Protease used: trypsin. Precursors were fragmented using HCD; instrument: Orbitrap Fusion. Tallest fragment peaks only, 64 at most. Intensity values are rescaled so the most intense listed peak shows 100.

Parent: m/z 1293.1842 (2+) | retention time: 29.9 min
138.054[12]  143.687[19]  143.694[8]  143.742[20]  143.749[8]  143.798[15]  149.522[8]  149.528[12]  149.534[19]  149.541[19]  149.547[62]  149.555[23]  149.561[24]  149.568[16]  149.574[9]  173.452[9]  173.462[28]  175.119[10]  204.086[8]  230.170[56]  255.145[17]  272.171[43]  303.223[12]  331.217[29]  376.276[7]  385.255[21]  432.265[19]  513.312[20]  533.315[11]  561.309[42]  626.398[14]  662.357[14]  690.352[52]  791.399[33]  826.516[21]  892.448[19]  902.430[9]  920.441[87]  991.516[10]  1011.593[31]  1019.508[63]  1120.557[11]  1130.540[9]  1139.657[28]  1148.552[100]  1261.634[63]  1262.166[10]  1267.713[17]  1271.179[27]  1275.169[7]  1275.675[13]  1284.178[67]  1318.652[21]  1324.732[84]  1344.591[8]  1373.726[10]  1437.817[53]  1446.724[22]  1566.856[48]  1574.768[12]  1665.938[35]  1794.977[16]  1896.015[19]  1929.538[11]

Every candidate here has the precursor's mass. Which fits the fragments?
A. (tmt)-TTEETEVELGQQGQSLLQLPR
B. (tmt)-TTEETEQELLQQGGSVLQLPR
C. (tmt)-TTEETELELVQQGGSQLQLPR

The answer is A. Per candidate, the matched b and y ions number 27 for A, 14 for B and 15 for C.

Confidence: very strong
Identified fragments:
ion	m/z
y1	175.119
cleaved tag	230.170
y2-NH3	255.145
y2	272.171
a1	303.223
b1	331.217
y3	385.255
b2	432.265
y4	513.312
a3	533.315
b3	561.309
y5	626.398
a4	662.357
b4	690.352
b5	791.399
y7	826.516
a6	892.448
b6-H2O	902.430
b6	920.441
a7	991.516
y9	1011.593
b7	1019.508
a8	1120.557
b8-H2O	1130.540
y10	1139.657
b8	1148.552
b9	1261.634
y11	1267.713
p-H2O²⁺	1284.178
b10	1318.652
y12	1324.732
y13	1437.817
b11	1446.724
y14	1566.856
b12	1574.768
y15	1665.938
y16	1794.977
y17	1896.015